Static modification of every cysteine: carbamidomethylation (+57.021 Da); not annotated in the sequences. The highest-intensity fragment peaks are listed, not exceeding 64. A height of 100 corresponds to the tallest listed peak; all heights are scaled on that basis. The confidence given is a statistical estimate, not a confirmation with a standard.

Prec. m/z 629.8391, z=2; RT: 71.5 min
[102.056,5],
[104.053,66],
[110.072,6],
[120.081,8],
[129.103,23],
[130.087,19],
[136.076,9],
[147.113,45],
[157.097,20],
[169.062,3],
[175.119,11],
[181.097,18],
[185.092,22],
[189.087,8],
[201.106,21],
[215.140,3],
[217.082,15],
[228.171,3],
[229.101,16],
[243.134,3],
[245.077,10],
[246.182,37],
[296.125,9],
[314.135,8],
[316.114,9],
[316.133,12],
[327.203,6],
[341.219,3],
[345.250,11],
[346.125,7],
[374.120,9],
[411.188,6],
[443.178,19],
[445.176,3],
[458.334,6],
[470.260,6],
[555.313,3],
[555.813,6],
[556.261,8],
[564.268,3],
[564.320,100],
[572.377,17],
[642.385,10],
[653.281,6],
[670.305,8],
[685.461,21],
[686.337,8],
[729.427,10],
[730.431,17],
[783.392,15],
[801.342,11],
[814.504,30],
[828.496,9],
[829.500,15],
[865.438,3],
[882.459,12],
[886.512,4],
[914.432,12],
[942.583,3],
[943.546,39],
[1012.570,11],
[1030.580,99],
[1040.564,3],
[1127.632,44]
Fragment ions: y1 +K (147.113), y2 +V (246.182), y3 +V (345.250), y4 +L (458.334), y5 +N (572.377), y6 +I (685.461), y7 +E (814.504), y8 +E (943.546), y9 +S (1030.580), y10 +P (1127.632), y10²⁺ (564.320), b2 +MP (229.101), b3 +S (316.133), b4 +E (445.176), b7 +EIN (801.342), b8 +L (914.432), y1-H2O (129.103), y1-NH3 (130.087), y2-H2O (228.171), y9-H2O (1012.570), y10-H2O²⁺ (555.313), a2 (201.106), internal PS-CO (157.097), internal PS (185.092), internal SE-CO (189.087), internal EI-CO (215.140), internal SE (217.082), internal EI (243.134), internal PSE-H2O (296.125), internal PSE (314.135), internal NLV (327.203), internal INL (341.219), internal SEE (346.125), internal PSEE (443.178), internal EINL (470.260), internal PSEEI (556.261), internal PSEEIN (670.305), Imm-E (102.056), Imm-M (104.053)
Call: MPSEEINLVVK
Posterior probability: 99%
Calculated monoisotopic mass: 1257.6639 Da; Error: -0.2 ppm; Explained intensity: 79%; Organism: Homo sapiens; Neutral mass: 1257.664 Da; Stretches of unproven order: none

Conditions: The sample was taken from Homo sapiens. Conditions of this sample: material: saliva; clinical group: healthy; fraction: 2. MS2 fragmentation method: HCD.